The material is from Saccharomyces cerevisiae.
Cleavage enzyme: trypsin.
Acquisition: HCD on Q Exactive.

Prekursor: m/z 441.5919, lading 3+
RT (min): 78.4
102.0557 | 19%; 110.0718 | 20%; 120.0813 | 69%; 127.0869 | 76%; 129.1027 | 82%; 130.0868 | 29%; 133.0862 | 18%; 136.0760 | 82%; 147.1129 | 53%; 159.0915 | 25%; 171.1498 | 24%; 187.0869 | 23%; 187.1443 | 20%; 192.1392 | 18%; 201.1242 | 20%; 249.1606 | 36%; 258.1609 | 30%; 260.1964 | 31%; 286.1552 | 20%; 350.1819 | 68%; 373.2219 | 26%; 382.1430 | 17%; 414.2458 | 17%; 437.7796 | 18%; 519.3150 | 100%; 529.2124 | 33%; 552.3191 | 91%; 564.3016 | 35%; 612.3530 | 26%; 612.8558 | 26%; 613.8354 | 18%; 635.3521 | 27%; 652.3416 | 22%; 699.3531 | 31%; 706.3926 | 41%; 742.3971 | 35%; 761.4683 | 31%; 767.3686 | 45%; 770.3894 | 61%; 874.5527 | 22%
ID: VWYLNKPFKK - 0.99
Monoisotopic mass: 1321.7547 Da
Precursor error: -0.6 ppm
Explained intensity: 43%
Bonds covered: 5 of 9
Organism: Saccharomyces cerevisiae
Order not fixed by the main ion series: N5-K9
Annotation:
* 519.3150 = y8^2+
* 136.0760 = imm. Y
* 129.1027 = y1-H2O
* 120.0813 = imm. F
* 147.1129 = y1
* 761.4683 = y6
* 258.1609 = a2
* 130.0868 = y1-NH3
* 612.8558 = y9^2+ M+1
* 373.2219 = internal-KPF
* 612.3530 = y9^2+
* 159.0915 = imm. W
* 874.5527 = y7
* 286.1552 = b2
* 437.7796 = y7^2+